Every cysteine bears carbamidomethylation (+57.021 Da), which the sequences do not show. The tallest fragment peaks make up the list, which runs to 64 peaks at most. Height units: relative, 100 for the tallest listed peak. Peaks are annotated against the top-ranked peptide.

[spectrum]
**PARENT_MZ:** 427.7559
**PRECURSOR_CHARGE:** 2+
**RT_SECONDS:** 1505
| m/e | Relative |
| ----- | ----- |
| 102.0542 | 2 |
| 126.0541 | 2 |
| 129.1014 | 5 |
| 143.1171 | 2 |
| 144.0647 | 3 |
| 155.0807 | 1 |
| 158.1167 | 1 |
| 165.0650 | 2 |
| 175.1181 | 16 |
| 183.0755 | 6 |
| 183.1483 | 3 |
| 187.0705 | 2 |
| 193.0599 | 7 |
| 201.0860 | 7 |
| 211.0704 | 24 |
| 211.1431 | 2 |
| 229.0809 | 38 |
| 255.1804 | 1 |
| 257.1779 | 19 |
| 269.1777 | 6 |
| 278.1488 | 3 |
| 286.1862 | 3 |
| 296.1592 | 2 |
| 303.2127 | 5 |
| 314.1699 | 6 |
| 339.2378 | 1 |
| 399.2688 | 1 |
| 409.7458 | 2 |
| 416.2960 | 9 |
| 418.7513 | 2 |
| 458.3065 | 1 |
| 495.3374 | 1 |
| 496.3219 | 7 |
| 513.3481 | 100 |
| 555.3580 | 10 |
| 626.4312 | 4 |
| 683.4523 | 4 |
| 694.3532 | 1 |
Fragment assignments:
* 175.12 = y1 +R
* 303.21 = y2 +K
* 416.30 = y3 +L
* 513.35 = y4 +P
* 257.18 = y4(2+)
* 626.43 = y5 +I
* 683.45 = y6 +G
* 229.08 = b2 +(+42.01)-EG
* 286.19 = y2-NH3
* 399.27 = y3-NH3
* 495.34 = y4-H2O
* 496.32 = y4-NH3
* 211.07 = b2-H2O
* 144.06 = a1
* 201.09 = a2
* 314.17 = a3
* 418.75 = p-H2O(2+)
* 183.15 = int. IP-CO
* 211.14 = int. IP
* 339.24 = int. PLK
* 102.05 = imm. E
Top hit: (+42.01)-EGIPLKR [0.90]
Modifications: acetylation on the N-terminus
Elemental formula: C38H67N11O11
Calculated mass: 853.5022 Da
Precursor mass error: -5.7 ppm
Protein: 3-oxoacyl-[acyl-carrier-protein] reductase (Fjoh_2889, A5FFW2)
Location: 207-213
Organism: Flavobacterium johnsoniae
Residues the ladder does not order: none

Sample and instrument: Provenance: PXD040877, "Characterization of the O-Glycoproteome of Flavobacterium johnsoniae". The sample originates from Flavobacterium johnsoniae UW101. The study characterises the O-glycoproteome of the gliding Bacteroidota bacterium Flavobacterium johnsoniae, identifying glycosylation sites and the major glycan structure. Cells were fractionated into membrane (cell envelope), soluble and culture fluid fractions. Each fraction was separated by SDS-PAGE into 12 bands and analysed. Sample details: strain: UW101; material: soluble fraction; extract: SDS-PAGE gel bands, trypsin digest. Protein cleavage by trypsin. These spectra were measured on Orbitrap Fusion Lumos.